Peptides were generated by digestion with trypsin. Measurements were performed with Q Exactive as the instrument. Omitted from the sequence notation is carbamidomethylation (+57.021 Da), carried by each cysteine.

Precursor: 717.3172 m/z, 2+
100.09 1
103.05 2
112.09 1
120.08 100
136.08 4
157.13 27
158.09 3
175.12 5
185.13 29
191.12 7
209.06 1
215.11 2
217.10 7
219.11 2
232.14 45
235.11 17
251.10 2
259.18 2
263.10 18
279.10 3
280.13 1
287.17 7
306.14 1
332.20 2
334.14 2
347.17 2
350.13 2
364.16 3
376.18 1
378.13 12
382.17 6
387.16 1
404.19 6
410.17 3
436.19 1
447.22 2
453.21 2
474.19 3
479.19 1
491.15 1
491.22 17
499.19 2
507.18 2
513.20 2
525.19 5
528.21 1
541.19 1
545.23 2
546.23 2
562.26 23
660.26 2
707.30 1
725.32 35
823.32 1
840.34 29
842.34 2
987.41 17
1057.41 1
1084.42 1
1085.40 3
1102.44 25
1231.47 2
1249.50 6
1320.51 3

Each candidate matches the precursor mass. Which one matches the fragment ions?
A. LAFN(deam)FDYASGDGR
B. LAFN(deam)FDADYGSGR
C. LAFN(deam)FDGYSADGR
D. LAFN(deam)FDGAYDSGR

Select A (LAFN(deam)FDYASGDGR). Counting the matched b and y ions gives 14 for A, 10 for B, 11 for C and 10 for D.

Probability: 0.99
Assigned peaks: y(1) 175.12, y(2) 232.14, y(3) 347.17, y(4) 404.19, y(5) 491.22, y(6) 562.26, y(7) 725.32, y(8) 840.34, y(9) 987.41, y(10) 1102.44, y(11) 1249.50, b(2) 185.13, b(3) 332.20, b(4) 447.22, y(1)-NH3 158.09, y(2)-NH3 215.11, y(4)-NH3 387.16, y(5)-NH3 474.19, y(6)-NH3 545.23, y(8)-NH3 823.32, y(10)-H2O 1084.42, a(2) 157.13, int AF-CO 191.12, int AF 219.11, int YA 235.11, int DY-CO 251.10, int FN(deam) 263.10, int DY 279.10, int AFN(deam) 334.14, int DYA 350.13, int N(deam)FD 378.13, int FN(deam)F 410.17, int FN(deam)FD 525.19, int N(deam)FDY 541.19, immonium R-NH3 112.09, immonium F 120.08, immonium Y 136.08